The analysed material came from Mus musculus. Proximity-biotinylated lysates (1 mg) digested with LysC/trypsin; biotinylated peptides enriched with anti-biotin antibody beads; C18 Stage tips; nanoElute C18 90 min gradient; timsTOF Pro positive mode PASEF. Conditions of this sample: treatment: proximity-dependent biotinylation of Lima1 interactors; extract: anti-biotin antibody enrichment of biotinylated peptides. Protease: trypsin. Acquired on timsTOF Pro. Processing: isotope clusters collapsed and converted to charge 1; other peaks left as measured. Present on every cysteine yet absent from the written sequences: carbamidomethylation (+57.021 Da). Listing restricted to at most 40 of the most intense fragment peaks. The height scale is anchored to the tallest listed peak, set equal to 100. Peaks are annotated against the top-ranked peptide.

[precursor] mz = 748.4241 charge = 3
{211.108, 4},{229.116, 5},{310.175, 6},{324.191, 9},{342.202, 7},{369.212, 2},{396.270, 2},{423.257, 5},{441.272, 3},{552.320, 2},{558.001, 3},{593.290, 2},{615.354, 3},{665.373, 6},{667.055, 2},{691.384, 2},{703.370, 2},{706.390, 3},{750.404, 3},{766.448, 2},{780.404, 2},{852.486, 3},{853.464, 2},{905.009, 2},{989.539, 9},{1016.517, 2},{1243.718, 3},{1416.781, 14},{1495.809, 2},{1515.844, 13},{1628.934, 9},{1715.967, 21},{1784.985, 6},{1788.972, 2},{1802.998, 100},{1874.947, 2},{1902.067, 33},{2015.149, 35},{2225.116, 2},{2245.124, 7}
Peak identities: y2 (310.175) | y3 (423.257) | y7 (852.486) | y8 (989.539) | y11++ (665.373) | y12 (1416.781) | y13 (1515.844) | y14 (1628.934) | y15 (1715.967) | y16 (1802.998) | y17 (1902.067) | y18 (2015.149) | b2 (229.116) | b3 (342.202) | b4 (441.272) | y16-H2O (1784.985) | b2-H2O (211.108) | b3-H2O (324.191)
Candidate: EVLVSSLVSNLLHSTLQLYK
Assignment confidence: near certain, 99%
Matched intensity: 84% | Cleavages seen: 12 of 19 | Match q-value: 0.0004 | Taxon: Mus musculus | Stretches of unproven order: E1-V2, N10-L12, S14-Q17, Y19-K20